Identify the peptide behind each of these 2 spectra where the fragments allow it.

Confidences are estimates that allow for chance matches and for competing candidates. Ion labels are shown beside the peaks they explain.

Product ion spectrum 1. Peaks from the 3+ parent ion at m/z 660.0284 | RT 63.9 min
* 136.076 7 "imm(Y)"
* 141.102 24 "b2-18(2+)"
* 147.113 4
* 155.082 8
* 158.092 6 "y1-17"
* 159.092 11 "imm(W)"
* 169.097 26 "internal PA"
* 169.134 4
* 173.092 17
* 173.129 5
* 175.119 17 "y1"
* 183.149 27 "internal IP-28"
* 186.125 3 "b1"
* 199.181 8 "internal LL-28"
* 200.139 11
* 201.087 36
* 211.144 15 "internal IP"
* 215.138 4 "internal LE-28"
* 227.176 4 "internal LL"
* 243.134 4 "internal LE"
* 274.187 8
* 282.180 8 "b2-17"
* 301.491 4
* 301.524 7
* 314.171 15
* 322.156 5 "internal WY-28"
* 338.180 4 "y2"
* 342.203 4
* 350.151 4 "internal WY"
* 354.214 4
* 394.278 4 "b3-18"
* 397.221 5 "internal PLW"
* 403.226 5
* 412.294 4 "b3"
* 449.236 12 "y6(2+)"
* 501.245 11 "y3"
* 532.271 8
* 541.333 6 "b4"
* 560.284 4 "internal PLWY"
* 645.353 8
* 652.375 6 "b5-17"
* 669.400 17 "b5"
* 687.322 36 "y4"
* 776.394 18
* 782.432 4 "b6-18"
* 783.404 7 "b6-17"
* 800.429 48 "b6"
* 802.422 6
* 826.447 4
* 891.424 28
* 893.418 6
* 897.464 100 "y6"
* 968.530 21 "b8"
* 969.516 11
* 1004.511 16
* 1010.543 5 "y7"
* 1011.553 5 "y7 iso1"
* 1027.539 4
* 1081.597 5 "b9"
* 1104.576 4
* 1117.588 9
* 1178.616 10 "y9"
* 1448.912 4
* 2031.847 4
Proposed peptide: (+57.02)-KLLEQMPAIPLWYYR
Reliability: 0.55
Other contenders: K(+57.02)LLEQMPAIPLWYYR (0.30)
Localization is not certain.

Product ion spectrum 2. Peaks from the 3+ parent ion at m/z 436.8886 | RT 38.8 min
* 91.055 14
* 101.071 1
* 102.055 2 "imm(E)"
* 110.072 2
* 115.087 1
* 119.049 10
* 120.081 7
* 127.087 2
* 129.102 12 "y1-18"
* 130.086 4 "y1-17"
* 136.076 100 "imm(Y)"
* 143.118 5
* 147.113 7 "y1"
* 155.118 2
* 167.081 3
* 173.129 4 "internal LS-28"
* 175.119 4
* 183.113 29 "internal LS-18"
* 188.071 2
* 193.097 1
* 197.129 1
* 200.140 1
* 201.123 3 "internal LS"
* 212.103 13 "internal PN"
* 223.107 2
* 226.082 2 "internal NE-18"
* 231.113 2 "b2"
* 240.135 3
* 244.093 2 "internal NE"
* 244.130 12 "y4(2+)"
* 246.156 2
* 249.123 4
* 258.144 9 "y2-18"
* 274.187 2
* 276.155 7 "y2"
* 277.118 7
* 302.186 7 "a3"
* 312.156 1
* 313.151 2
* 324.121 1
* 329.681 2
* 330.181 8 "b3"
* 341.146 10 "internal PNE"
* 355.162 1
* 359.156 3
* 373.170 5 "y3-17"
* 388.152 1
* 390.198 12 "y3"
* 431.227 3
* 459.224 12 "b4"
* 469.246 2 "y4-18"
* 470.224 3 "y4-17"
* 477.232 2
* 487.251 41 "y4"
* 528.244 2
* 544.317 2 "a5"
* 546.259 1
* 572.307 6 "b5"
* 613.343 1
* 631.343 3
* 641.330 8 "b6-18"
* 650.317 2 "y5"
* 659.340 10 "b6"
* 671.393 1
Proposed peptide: VMVELSYPNEK
Reliability: 0.75

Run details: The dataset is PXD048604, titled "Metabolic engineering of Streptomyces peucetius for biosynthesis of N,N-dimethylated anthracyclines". The sample is from Streptomyces peucetius subsp. caesius. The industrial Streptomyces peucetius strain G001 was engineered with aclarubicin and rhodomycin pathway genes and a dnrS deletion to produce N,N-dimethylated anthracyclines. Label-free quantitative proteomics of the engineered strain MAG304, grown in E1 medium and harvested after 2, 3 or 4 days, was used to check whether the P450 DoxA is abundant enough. Digestion protease: trypsin. Instrument used: Q Exactive HF. Fragmentation used: HCD.